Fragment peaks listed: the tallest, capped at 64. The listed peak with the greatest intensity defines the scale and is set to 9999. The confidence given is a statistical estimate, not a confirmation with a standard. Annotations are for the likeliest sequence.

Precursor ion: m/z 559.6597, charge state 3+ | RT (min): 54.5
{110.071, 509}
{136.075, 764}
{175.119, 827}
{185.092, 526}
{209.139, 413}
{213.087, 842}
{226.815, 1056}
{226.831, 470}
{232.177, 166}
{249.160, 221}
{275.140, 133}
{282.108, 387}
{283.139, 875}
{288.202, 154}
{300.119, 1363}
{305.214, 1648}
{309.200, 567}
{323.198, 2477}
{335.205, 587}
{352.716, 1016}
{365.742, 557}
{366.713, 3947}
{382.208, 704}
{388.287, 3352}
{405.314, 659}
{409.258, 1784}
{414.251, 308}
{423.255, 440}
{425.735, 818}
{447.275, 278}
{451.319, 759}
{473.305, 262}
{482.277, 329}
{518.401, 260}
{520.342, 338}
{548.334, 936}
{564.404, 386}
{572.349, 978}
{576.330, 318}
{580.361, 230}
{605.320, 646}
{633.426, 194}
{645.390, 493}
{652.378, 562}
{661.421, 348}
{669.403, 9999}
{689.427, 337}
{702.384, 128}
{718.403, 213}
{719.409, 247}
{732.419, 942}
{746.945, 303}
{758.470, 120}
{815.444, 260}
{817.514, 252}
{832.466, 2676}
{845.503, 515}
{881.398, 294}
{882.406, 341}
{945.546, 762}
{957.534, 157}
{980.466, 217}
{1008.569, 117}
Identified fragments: 175.119: y_1 +R; 288.202: y_2 +L; 572.349: y_5 +GQV; 669.403: y_6 +P; 335.205: y_6²⁺; 832.466: y_7 +Y; 945.546: y_8 +I; 689.427: y_9²⁺ +K(tmtpro); 746.945: y_10²⁺ +D; 185.092: b_2 +SP; 300.119: b_3 +D; 732.419: b_4 +K(tmtpro); 366.713: b_4²⁺; 845.503: b_5 +I; 423.255: b_5²⁺; 1008.569: b_6 +Y; 652.378: y_6-NH3; 815.444: y_7-NH3; 282.108: b_3-H2O; 414.251: b_5-H2O²⁺; 817.514: a_5; 213.087: int PD; 283.139: int PGQ; 382.208: int PGQV; 520.342: int DK(tmtpro)-CO; 548.334: int DK(tmtpro); 645.390: int PDK(tmtpro); 661.421: int DK(tmtpro)I; 758.470: int PDK(tmtpro)I; 136.075: Y immonium; 305.214: whole tag
First choice: SPDK(tmtpro)IYPGQVLR
How sure: very strong, 99%
Elemental formula: C70[13C]7H126N18[15N]2O21; Monoisotopic mass: 1675.9582 Da; Precursor error: -0.6 ppm; Explained intensity: 63%; Cleavages seen: 8 of 11; Precursor neutral mass: 1675.957 Da; Residues whose order the peaks leave open: S1-P2, G8-V10

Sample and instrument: Proteolytic enzyme: trypsin. Acquisition was done on Orbitrap Fusion Lumos.